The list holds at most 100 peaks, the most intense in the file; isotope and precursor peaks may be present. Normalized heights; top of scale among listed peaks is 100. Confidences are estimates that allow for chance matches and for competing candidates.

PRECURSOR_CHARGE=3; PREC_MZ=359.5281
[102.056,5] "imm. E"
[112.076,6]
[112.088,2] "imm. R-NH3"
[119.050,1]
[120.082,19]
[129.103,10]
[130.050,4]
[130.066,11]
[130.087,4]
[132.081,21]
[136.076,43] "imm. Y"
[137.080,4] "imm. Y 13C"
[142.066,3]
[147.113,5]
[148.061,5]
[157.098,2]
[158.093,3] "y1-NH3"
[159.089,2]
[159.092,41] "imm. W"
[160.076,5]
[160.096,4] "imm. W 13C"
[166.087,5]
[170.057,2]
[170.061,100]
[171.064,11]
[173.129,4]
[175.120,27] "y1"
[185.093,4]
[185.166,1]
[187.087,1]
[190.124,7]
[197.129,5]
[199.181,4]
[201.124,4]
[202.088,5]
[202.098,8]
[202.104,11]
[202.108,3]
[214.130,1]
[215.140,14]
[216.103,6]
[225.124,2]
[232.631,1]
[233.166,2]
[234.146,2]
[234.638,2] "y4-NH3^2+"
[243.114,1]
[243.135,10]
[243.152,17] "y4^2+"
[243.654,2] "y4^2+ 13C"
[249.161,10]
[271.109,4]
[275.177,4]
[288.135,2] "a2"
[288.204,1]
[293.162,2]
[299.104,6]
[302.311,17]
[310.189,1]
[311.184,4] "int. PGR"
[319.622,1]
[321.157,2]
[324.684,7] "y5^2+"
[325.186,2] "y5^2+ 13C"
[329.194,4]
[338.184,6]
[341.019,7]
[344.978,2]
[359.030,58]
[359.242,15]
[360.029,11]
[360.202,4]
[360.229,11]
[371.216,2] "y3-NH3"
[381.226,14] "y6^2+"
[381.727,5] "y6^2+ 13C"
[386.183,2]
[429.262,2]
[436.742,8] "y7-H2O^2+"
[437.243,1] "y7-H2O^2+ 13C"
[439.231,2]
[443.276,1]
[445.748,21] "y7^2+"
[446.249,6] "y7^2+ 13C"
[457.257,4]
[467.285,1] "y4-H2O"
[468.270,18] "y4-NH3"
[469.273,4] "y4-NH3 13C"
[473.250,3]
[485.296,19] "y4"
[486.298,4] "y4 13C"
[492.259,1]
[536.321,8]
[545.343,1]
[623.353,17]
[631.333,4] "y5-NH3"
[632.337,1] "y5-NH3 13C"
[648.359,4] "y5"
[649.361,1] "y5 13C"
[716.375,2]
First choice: WELYPGRR
Conf.: 99%
Chemical formula: C50H73N15O12
Bond coverage: 5 of 7
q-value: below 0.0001
Observed mass: 1075.562 Da
Order taken from the database: P5-R7

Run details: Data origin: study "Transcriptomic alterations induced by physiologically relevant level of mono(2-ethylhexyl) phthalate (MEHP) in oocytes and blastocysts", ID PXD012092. Organism of origin: Bos taurus. Conditions of this sample: material: in vitro matured oocytes (pool of 200). The digestion used trypsin. Instrument = Q Exactive.